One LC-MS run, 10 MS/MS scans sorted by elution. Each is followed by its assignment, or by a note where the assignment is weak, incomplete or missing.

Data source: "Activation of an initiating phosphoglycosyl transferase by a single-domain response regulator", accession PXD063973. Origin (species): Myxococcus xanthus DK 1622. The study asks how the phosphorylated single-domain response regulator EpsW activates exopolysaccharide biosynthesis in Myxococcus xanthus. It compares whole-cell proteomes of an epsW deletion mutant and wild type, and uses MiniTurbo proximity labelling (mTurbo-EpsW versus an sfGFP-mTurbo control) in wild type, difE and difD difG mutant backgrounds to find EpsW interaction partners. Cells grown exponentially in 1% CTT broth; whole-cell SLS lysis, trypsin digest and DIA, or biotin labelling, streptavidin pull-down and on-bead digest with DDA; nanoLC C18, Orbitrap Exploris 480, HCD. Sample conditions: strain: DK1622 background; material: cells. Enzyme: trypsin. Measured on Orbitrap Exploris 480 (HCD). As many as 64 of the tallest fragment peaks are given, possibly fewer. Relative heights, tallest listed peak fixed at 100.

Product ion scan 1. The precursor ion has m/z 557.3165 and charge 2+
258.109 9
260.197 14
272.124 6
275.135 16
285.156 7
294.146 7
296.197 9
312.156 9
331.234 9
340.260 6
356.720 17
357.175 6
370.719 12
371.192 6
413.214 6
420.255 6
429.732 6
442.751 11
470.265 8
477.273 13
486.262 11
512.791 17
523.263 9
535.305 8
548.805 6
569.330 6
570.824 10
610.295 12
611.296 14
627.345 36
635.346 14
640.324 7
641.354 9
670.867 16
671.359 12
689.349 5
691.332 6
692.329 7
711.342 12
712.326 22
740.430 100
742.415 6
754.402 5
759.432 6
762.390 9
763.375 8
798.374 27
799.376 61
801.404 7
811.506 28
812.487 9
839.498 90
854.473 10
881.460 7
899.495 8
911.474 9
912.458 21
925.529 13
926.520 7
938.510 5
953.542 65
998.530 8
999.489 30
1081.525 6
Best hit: VLREELVNAA
Confidence in the match: 98%
Modified residues: none | Intensity explained: 43% | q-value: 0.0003 | Order taken from the database: V1-E5
Ion assignments:
258.109 9 y3-NH3
260.197 14 ?
272.124 6 ?
275.135 16 y3
285.156 7 int. VNA
294.146 7 ?
296.197 9 ?
312.156 9 ?
331.234 9 ?
340.260 6 ?
356.720 17 ?
357.175 6 y4-NH3
370.719 12 b6++
371.192 6 ?
413.214 6 ?
420.255 6 b7++
429.732 6 ?
442.751 11 ?
470.265 8 y5-NH3
477.273 13 b8++
486.262 11 ?
512.791 17 b9++
523.263 9 ?
535.305 8 ?
548.805 6 p-NH3++
569.330 6 ?
570.824 10 ?
610.295 12 ?
611.296 14 ?
627.345 36 b5
635.346 14 ?
640.324 7 ?
641.354 9 ?
670.867 16 ?
671.359 12 ?
689.349 5 ?
691.332 6 ?
692.329 7 ?
711.342 12 ?
712.326 22 ?
740.430 100 b6
742.415 6 ?
754.402 5 ?
759.432 6 ?
762.390 9 ?
763.375 8 ?
798.374 27 ?
799.376 61 ?
801.404 7 ?
811.506 28 a7
812.487 9 ?
839.498 90 b7
854.473 10 ?
881.460 7 ?
899.495 8 ?
911.474 9 ?
912.458 21 ?
925.529 13 ?
926.520 7 ?
938.510 5 ?
953.542 65 b8
998.530 8 ?
999.489 30 ?
1081.525 6 ?

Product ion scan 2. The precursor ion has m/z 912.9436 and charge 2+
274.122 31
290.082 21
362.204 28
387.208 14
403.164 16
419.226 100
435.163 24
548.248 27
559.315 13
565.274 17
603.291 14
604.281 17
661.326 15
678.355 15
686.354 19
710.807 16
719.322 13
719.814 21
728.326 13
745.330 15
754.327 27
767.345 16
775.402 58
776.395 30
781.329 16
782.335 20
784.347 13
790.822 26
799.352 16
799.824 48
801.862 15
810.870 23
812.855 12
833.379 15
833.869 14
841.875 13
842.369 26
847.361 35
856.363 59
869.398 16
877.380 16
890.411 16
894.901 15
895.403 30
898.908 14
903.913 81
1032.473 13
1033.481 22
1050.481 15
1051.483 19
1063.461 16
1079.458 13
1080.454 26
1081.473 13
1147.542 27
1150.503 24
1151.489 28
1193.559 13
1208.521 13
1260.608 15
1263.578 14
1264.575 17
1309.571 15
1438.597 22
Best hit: QHDALLGAEDPKLSEMA
Confidence in the match: 65%
Ion assignments:
274.122 31 ?
290.082 21 ?
362.204 28 ?
387.208 14 ?
403.164 16 ?
419.226 100 ?
435.163 24 b4-NH3
548.248 27 b5-NH3
559.315 13 ?
565.274 17 b5
603.291 14 ?
604.281 17 ?
661.326 15 b6-NH3
678.355 15 b6
686.354 19 b13-NH3++
710.807 16 ?
719.322 13 ?
719.814 21 ?
728.326 13 ?
745.330 15 ?
754.327 27 ?
767.345 16 ?
775.402 58 y7
776.395 30 ?
781.329 16 ?
782.335 20 ?
784.347 13 ?
790.822 26 ?
799.352 16 ?
799.824 48 ?
801.862 15 ?
810.870 23 ?
812.855 12 ?
833.379 15 ?
833.869 14 ?
841.875 13 ?
842.369 26 ?
847.361 35 ?
856.363 59 ?
869.398 16 ?
877.380 16 ?
890.411 16 ?
894.901 15 ?
895.403 30 ?
898.908 14 ?
903.913 81 ?
1032.473 13 b10-H2O
1033.481 22 ?
1050.481 15 b10
1051.483 19 b10 M+1
1063.461 16 ?
1079.458 13 ?
1080.454 26 ?
1081.473 13 ?
1147.542 27 b11
1150.503 24 ?
1151.489 28 ?
1193.559 13 ?
1208.521 13 ?
1260.608 15 y12
1263.578 14 ?
1264.575 17 ?
1309.571 15 ?
1438.597 22 ?

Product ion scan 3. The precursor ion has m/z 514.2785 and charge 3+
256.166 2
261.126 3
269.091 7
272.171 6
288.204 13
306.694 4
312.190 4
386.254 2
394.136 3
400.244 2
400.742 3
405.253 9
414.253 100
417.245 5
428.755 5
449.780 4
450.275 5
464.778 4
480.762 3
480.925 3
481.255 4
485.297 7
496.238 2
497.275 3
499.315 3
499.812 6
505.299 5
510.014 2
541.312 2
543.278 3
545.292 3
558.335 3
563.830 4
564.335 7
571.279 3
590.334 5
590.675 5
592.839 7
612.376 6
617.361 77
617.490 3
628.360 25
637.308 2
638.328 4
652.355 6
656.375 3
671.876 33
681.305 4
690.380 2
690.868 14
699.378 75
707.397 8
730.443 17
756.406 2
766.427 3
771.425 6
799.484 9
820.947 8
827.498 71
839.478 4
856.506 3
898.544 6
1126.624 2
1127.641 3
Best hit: unknown

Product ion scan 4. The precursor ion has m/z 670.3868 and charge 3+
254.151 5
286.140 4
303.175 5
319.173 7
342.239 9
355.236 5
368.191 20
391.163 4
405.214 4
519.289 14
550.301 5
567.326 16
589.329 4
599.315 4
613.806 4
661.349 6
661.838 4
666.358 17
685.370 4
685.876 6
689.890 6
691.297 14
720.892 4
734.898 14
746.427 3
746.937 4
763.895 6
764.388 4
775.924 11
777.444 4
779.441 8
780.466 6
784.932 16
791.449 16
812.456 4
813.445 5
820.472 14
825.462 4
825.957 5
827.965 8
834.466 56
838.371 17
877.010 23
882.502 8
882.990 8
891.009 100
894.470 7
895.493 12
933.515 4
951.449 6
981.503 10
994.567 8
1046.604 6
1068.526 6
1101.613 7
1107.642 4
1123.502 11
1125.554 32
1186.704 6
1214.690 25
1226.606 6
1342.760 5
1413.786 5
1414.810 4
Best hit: LLQYLGDVIVN[Deamidated]GHPTIKK
Confidence in the match: 85%
Modified residues: deamidation on N11 | Intensity explained: 9% | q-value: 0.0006 | Order taken from the database: L1-Q3, G6-V8, G12-K18
Ion assignments:
254.151 5 ?
286.140 4 ?
303.175 5 ?
319.173 7 ?
342.239 9 ?
355.236 5 b3
368.191 20 ?
391.163 4 ?
405.214 4 ?
519.289 14 ?
550.301 5 ?
567.326 16 ?
589.329 4 ?
599.315 4 ?
613.806 4 ?
661.349 6 ?
661.838 4 ?
666.358 17 ?
685.370 4 ?
685.876 6 ?
689.890 6 y13++
691.297 14 ?
720.892 4 ?
734.898 14 ?
746.427 3 y14++
746.937 4 ?
763.895 6 ?
764.388 4 ?
775.924 11 ?
777.444 4 ?
779.441 8 ?
780.466 6 y7
784.932 16 ?
791.449 16 ?
812.456 4 ?
813.445 5 ?
820.472 14 ?
825.462 4 ?
825.957 5 ?
827.965 8 y15++
834.466 56 ?
838.371 17 ?
877.010 23 ?
882.502 8 ?
882.990 8 y16-H2O++
891.009 100 ?
894.470 7 ?
895.493 12 y8
933.515 4 ?
951.449 6 ?
981.503 10 ?
994.567 8 y9
1046.604 6 ?
1068.526 6 ?
1101.613 7 ?
1107.642 4 y10
1123.502 11 ?
1125.554 32 ?
1186.704 6 ?
1214.690 25 ?
1226.606 6 ?
1342.760 5 ?
1413.786 5 ?
1414.810 4 ?

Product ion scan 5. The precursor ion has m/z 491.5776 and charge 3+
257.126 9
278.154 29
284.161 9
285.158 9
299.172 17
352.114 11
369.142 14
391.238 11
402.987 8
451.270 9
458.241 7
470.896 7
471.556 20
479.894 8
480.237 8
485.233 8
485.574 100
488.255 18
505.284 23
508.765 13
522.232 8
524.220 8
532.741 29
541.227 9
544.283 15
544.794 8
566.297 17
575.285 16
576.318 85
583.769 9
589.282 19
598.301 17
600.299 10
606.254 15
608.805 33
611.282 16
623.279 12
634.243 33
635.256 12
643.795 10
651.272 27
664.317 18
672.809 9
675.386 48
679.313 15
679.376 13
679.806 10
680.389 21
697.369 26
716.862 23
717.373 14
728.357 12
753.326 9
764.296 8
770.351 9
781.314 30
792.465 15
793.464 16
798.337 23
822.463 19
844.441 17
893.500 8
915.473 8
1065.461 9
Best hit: none found

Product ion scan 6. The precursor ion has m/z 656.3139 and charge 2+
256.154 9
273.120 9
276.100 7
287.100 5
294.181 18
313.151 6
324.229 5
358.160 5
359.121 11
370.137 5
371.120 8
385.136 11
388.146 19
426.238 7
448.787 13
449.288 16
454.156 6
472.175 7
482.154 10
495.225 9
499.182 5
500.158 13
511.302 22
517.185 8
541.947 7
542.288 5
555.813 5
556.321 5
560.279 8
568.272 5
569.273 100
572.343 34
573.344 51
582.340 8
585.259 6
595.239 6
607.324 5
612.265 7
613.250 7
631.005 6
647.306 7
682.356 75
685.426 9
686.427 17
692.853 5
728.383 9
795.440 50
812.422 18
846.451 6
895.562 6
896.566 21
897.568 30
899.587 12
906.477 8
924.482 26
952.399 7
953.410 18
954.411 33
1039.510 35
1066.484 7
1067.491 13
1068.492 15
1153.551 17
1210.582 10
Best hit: TGNDELLGW[Dioxidation]FK
Confidence in the match: 90%
Modified residues: dioxidation on W9 | Intensity explained: 49% | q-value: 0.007 | Order taken from the database: G8-W9, F10-K11
Ion assignments:
256.154 9 ?
273.120 9 b3
276.100 7 int. GW[Dioxidation]
287.100 5 int. GND
294.181 18 y2
313.151 6 ?
324.229 5 ?
358.160 5 int. DEL
359.121 11 int. NDE
370.137 5 b4-H2O
371.120 8 b4-NH3
385.136 11 ?
388.146 19 b4
426.238 7 ?
448.787 13 ?
449.288 16 ?
454.156 6 ?
472.175 7 ?
482.154 10 ?
495.225 9 y3-NH3
499.182 5 b5-H2O
500.158 13 b5-NH3
511.302 22 ?
517.185 8 b5
541.947 7 ?
542.288 5 ?
555.813 5 ?
556.321 5 ?
560.279 8 ?
568.272 5 y9-H2O++
569.273 100 y4
572.343 34 ?
573.344 51 ?
582.340 8 ?
585.259 6 ?
595.239 6 ?
607.324 5 ?
612.265 7 b6-H2O
613.250 7 b6-NH3
631.005 6 ?
647.306 7 p-H2O++
682.356 75 y5
685.426 9 ?
686.427 17 ?
692.853 5 ?
728.383 9 ?
795.440 50 y6
812.422 18 ?
846.451 6 ?
895.562 6 ?
896.566 21 ?
897.568 30 ?
899.587 12 ?
906.477 8 y7-H2O
924.482 26 y7
952.399 7 ?
953.410 18 ?
954.411 33 ?
1039.510 35 y8
1066.484 7 ?
1067.491 13 ?
1068.492 15 ?
1153.551 17 y9
1210.582 10 y10

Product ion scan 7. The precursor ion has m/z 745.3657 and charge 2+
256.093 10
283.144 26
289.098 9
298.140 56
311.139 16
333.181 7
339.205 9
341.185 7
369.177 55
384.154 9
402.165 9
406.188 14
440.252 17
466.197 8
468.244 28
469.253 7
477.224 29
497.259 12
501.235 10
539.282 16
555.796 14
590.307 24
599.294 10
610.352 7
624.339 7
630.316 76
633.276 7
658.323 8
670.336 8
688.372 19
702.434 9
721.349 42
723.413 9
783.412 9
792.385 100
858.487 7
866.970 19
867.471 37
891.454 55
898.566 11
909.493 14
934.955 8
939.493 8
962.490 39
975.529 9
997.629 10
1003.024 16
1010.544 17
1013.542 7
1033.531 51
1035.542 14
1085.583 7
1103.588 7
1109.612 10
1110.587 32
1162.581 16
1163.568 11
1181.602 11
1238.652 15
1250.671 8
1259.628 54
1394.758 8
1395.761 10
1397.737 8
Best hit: MVPEAAVAMLAC[Carbamidomethyl]AR
Confidence in the match: 90%
Modified residues: carbamidomethylation on C12 | Intensity explained: 55% | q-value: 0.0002 | Order taken from the database: M1-V2, C12-R14
Ion assignments:
256.093 10 ?
283.144 26 ?
289.098 9 ?
298.140 56 int. PEA
311.139 16 ?
333.181 7 ?
339.205 9 ?
341.185 7 ?
369.177 55 int. PEAA
384.154 9 ?
402.165 9 ?
406.188 14 y3
440.252 17 ?
466.197 8 ?
468.244 28 int. PEAAV
469.253 7 ?
477.224 29 y4
497.259 12 ?
501.235 10 ?
539.282 16 int. PEAAVA
555.796 14 ?
590.307 24 y5
599.294 10 b6
610.352 7 ?
624.339 7 ?
630.316 76 y12++
633.276 7 ?
658.323 8 ?
670.336 8 ?
688.372 19 ?
702.434 9 ?
721.349 42 y6
723.413 9 ?
783.412 9 ?
792.385 100 y7
858.487 7 ?
866.970 19 ?
867.471 37 ?
891.454 55 y8
898.566 11 ?
909.493 14 ?
934.955 8 ?
939.493 8 ?
962.490 39 y9
975.529 9 ?
997.629 10 ?
1003.024 16 ?
1010.544 17 ?
1013.542 7 ?
1033.531 51 y10
1035.542 14 ?
1085.583 7 ?
1103.588 7 ?
1109.612 10 ?
1110.587 32 ?
1162.581 16 y11
1163.568 11 ?
1181.602 11 ?
1238.652 15 ?
1250.671 8 ?
1259.628 54 y12
1394.758 8 ?
1395.761 10 ?
1397.737 8 ?

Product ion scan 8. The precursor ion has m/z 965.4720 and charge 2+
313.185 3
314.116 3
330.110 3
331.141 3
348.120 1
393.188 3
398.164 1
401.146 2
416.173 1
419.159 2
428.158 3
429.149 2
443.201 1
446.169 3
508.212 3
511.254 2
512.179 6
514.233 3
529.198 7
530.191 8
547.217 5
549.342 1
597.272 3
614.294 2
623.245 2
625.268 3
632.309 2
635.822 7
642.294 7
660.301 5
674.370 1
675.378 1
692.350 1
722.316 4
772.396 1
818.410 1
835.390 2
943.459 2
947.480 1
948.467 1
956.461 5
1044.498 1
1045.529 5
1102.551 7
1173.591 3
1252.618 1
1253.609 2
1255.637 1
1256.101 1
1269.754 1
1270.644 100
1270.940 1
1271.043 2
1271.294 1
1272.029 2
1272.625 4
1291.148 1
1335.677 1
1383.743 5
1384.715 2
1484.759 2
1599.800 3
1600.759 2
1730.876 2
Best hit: QAMDTIPAGPIIVDDW[Dioxidation]R
Confidence in the match: 90%
Modified residues: dioxidation on W16 | Intensity explained: 78% | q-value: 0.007 | Order taken from the database: Q1-M3, W16-R17
Ion assignments:
313.185 3 ?
314.116 3 b3-NH3
330.110 3 int. MDT-H2O
331.141 3 b3
348.120 1 int. MDT
393.188 3 y2
398.164 1 ?
401.146 2 ?
416.173 1 ?
419.159 2 int. AMDT
428.158 3 b4-H2O
429.149 2 b4-NH3
443.201 1 ?
446.169 3 b4
508.212 3 y3
511.254 2 ?
512.179 6 ?
514.233 3 ?
529.198 7 b5-H2O
530.191 8 b5-NH3
547.217 5 b5
549.342 1 int. PAGPII
597.272 3 ?
614.294 2 ?
623.245 2 y4
625.268 3 ?
632.309 2 a6
635.822 7 y11++
642.294 7 b6-H2O
660.301 5 b6
674.370 1 ?
675.378 1 ?
692.350 1 ?
722.316 4 y5
772.396 1 ?
818.410 1 ?
835.390 2 y6
943.459 2 ?
947.480 1 ?
948.467 1 y7
956.461 5 p-H2O++
1044.498 1 ?
1045.529 5 y8
1102.551 7 y9
1173.591 3 y10
1252.618 1 y11-H2O
1253.609 2 y11-NH3
1255.637 1 ?
1256.101 1 ?
1269.754 1 ?
1270.644 100 y11
1270.940 1 ?
1271.043 2 ?
1271.294 1 ?
1272.029 2 ?
1272.625 4 ?
1291.148 1 ?
1335.677 1 ?
1383.743 5 y12
1384.715 2 ?
1484.759 2 y13
1599.800 3 y14
1600.759 2 ?
1730.876 2 ?

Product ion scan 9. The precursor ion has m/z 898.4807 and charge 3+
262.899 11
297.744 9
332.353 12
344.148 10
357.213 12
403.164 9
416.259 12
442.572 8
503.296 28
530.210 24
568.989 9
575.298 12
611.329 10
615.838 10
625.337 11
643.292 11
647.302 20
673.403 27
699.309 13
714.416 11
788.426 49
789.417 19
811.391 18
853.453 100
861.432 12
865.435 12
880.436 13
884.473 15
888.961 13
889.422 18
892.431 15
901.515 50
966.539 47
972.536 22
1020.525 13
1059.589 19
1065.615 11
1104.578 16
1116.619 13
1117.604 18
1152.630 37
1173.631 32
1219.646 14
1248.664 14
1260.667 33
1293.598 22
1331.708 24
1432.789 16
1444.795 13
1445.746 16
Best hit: AALTQSLQAGHAVLASGGSALDAVSAAVR selected as M+1
Confidence in the match: 55%
Other contenders: AALTQ[Deamidated]SLQAGHAVLASGGSALDAVSAAVR [25%]; AALTQSLQ[Deamidated]AGHAVLASGGSALDAVSAAVR [10%]
Ion assignments under the best match:
262.899 11 ?
297.744 9 ?
332.353 12 ?
344.148 10 ?
357.213 12 b4
403.164 9 ?
416.259 12 y4
442.572 8 ?
503.296 28 y5
530.210 24 ?
568.989 9 ?
575.298 12 b12++
611.329 10 ?
615.838 10 b13-H2O++
625.337 11 ?
643.292 11 ?
647.302 20 ?
673.403 27 y7
699.309 13 ?
714.416 11 ?
788.426 49 y8
789.417 19 ?
811.391 18 ?
853.453 100 ?
861.432 12 ?
865.435 12 ?
880.436 13 ?
884.473 15 b9
888.961 13 ?
889.422 18 ?
892.431 15 ?
901.515 50 y9
966.539 47 ?
972.536 22 y10
1020.525 13 ?
1059.589 19 y11
1065.615 11 ?
1104.578 16 y24++
1116.619 13 y12
1117.604 18 ?
1152.630 37 ?
1173.631 32 y13
1219.646 14 ?
1248.664 14 b13
1260.667 33 y14
1293.598 22 ?
1331.708 24 y15
1432.789 16 b15
1444.795 13 y16
1445.746 16 ?

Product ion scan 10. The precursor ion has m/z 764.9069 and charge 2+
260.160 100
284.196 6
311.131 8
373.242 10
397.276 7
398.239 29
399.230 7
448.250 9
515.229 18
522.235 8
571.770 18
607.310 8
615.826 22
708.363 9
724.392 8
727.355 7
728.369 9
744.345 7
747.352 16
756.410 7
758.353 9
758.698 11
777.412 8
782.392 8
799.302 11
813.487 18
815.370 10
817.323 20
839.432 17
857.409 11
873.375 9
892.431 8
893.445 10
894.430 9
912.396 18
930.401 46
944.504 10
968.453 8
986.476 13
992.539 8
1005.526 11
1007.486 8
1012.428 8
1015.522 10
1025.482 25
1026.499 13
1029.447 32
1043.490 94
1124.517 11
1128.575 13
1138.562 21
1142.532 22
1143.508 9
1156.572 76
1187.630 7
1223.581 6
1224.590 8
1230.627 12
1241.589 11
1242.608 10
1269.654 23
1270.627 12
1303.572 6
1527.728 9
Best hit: ILIDGSEEEGLLLQ
Confidence in the match: 85%
Modified residues: none | Intensity explained: 40% | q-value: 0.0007 | Order taken from the database: I1-E7, L13-Q14
Ion assignments:
260.160 100 y2
284.196 6 int. GLL
311.131 8 ?
373.242 10 y3
397.276 7 ?
398.239 29 ?
399.230 7 ?
448.250 9 ?
515.229 18 ?
522.235 8 ?
571.770 18 ?
607.310 8 ?
615.826 22 ?
708.363 9 ?
724.392 8 ?
727.355 7 ?
728.369 9 b7
744.345 7 ?
747.352 16 ?
756.410 7 p-NH3++
758.353 9 ?
758.698 11 ?
777.412 8 ?
782.392 8 ?
799.302 11 ?
813.487 18 ?
815.370 10 ?
817.323 20 ?
839.432 17 ?
857.409 11 b8
873.375 9 ?
892.431 8 ?
893.445 10 ?
894.430 9 ?
912.396 18 ?
930.401 46 ?
944.504 10 ?
968.453 8 b9-H2O
986.476 13 b9
992.539 8 ?
1005.526 11 ?
1007.486 8 ?
1012.428 8 ?
1015.522 10 ?
1025.482 25 b10-H2O
1026.499 13 ?
1029.447 32 ?
1043.490 94 b10
1124.517 11 ?
1128.575 13 a11
1138.562 21 b11-H2O
1142.532 22 ?
1143.508 9 ?
1156.572 76 b11
1187.630 7 ?
1223.581 6 ?
1224.590 8 ?
1230.627 12 ?
1241.589 11 ?
1242.608 10 ?
1269.654 23 b12
1270.627 12 ?
1303.572 6 ?
1527.728 9 ?